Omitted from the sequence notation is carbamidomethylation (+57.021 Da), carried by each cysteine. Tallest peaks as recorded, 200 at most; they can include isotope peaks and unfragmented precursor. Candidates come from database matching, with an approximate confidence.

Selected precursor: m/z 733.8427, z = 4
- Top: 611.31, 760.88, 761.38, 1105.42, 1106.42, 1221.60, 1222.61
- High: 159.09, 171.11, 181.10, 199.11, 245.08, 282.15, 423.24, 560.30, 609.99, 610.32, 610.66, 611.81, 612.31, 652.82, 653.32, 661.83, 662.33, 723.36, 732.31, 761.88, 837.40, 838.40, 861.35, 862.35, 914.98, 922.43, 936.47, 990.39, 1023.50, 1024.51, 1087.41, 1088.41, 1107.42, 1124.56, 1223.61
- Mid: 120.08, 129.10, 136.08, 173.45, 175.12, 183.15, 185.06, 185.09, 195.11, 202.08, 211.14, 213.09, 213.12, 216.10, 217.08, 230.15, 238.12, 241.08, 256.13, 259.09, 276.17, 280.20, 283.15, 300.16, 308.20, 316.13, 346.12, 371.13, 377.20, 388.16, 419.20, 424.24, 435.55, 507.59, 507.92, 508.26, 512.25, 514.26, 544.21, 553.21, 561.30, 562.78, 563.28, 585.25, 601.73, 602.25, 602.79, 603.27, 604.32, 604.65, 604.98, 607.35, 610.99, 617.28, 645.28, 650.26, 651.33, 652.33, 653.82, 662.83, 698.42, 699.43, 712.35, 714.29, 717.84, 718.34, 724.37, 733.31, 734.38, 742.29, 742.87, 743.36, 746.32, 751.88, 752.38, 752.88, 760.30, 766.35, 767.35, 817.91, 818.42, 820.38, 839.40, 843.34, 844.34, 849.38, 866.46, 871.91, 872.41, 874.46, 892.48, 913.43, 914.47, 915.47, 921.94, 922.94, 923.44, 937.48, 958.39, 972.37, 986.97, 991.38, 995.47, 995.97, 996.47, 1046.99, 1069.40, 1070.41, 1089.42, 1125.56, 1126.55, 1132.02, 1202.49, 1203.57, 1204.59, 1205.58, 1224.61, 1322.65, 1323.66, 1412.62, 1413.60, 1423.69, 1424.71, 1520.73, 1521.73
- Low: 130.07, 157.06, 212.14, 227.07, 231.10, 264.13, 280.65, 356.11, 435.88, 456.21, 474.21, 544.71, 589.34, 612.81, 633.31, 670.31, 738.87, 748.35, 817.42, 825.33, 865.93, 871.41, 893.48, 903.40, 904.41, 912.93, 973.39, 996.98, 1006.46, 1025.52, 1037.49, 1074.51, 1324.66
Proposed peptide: DETKEEEEDPPLPTTPTSVNYHFTR
ID confidence: confident, 99%
Modified residues: none
Monoisotopic mass: 2931.3410 Da
Precursor error: +0.2 ppm
Explained intensity: 77%
Bond coverage: 22 of 24
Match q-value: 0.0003
Protein match: S-adenosylmethionine-dependent nucleotide dehydratase RSAD2 (RSAD2, Q8WXG1)
Organism: Homo sapiens
Identified fragments:
- 175.12: y1
- 276.17: y2
- 423.24: y3
- 560.30: y4
- 280.65: y4++
- 723.36: y5
- 837.40: y6
- 419.20: y6++
- 936.47: y7
- 1023.50: y8
- 512.25: y8++
- 1124.56: y9
- 562.78: y9++
- 1221.60: y10
- 611.31: y10++
- 1322.65: y11
- 661.83: y11++
- 1423.69: y12
- 712.35: y12++
- 1520.73: y13
- 760.88: y13++
- 507.59: y13+++
- 817.42: y14++
- 914.47: y16++
- 609.99: y16+++
- 820.38: y21+++
- 245.08: b2
- 346.12: b3
- 474.21: b4
- 603.27: b5
- 861.35: b7
- 990.39: b8
- 1105.42: b9
- 553.21: b9++
- 601.73: b10++
- 650.26: b11++
- 1412.62: b12
- 1006.46: y8-NH3
- 1204.59: y10-NH3
- 602.79: y10-NH3++
- 652.82: y11-H2O++
- 751.88: y13-H2O++
- 752.38: y13-NH3++
- 227.07: b2-H2O
- 456.21: b4-H2O
- 585.25: b5-H2O
- 714.29: b6-H2O
- 843.34: b7-H2O
- 972.37: b8-H2O
- 1087.41: b9-H2O
- 544.21: b9-H2O++
- 746.32: b13-H2O++
- 217.08: a2
- 171.11: int PT-CO
- 181.10: int PT-H2O
- 183.15: int PL-CO
- 185.09: int DP-CO
- 195.11: int PP
- 199.11: int PT
- 211.14: int PL
- 212.14: int TK-H2O
- 213.09: int DP
- 230.15: int TK
- 231.10: int ET
- 241.08: int EE-H2O
- 259.09: int EE
- 282.15: int PTT-H2O
- 300.16: int PTT
- 308.20: int PPL
- 607.35: int PPLPTT
- 120.08: imm F
- 136.08: imm Y
- 283.15: int PTT-H2O 13C
- 424.24: y3 13C
- 507.92: y13+++ 13C
- 508.26: y13+++ 13C2
- 544.71: b9-H2O++ 13C
- 561.30: y4 13C
- 563.28: y9++ 13C
- 610.32: y16+++ 13C
- 610.66: y16+++ 13C2
- 610.99: y16+++ 13C3
- 611.81: y10++ 13C
- 612.31: y10++ 13C2
- 612.81: y10++ 13C3
- 653.32: y11-H2O++ 13C
- 653.82: y11-H2O++ 13C2
- 662.33: y11++ 13C
- 662.83: y11++ 13C2
- 752.88: y13-NH3++ 13C
- 761.38: y13++ 13C
- 761.88: y13++ 13C2
- 838.40: y6 13C
- 839.40: y6 13C2
- 844.34: b7-H2O 13C
- 862.35: b7 13C
- 914.98: y16++ 13C
- 937.48: y7 13C
- 1024.51: y8 13C
- 1025.52: y8 13C2
- 1088.41: b9-H2O 13C
- 1089.42: b9-H2O 13C2
- 1106.42: b9 13C
- 1107.42: b9 13C2
- 1125.56: y9 13C
- 1205.58: y10-NH3 13C
- 1222.61: y10 13C
- 1223.61: y10 13C2
- 1224.61: y10 13C3
- 1323.66: y11 13C
- 1324.66: y11 13C2
- 1521.73: y13 13C

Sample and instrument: Taxon: Homo sapiens. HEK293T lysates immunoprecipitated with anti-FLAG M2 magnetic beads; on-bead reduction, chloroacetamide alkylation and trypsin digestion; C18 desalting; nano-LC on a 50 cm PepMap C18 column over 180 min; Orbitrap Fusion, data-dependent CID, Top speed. Sample conditions: strain: HEK293T; material: cells; genotype: 3x-FLAG-viperin overexpression; treatment: anti-FLAG pull-down; extract: anti-FLAG immunoprecipitation. Protease: trypsin. Instrument used: Orbitrap Fusion. Fragmentation used: HCD.